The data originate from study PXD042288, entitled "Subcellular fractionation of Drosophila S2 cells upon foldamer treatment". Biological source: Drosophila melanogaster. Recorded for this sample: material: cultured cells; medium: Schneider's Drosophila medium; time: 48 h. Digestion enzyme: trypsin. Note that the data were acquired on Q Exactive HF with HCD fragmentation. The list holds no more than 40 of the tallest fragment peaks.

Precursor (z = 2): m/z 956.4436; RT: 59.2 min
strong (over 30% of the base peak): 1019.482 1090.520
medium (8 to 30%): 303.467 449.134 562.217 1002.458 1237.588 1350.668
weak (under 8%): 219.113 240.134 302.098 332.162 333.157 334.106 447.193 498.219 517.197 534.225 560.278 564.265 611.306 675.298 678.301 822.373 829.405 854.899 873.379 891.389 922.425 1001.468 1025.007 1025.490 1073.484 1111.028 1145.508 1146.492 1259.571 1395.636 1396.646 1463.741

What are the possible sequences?
* DDAM[Oxidation]LLFAPPFNSSNEK (confidence 99%)

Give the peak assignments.
m/z 564.265: y5
m/z 678.301: y6
m/z 922.425: y8
m/z 1019.482: y9
m/z 1090.520: y10
m/z 1237.588: y11
m/z 1350.668: y12
m/z 1463.741: y13
m/z 302.098: b3
m/z 449.134: b4
m/z 562.217: b5
m/z 675.298: b6
m/z 822.373: b7
m/z 1001.468: y9-H2O
m/z 1002.458: y9-NH3
m/z 1073.484: y10-NH3
m/z 498.219: b5-CH4SO
m/z 611.306: b6-CH4SO
m/z 829.405: b8-CH4SO
m/z 534.225: a5
m/z 219.113: int FA
m/z 332.162: int AM[Oxidation]L
m/z 334.106: int DAM[Oxidation]
m/z 447.193: int DAM[Oxidation]L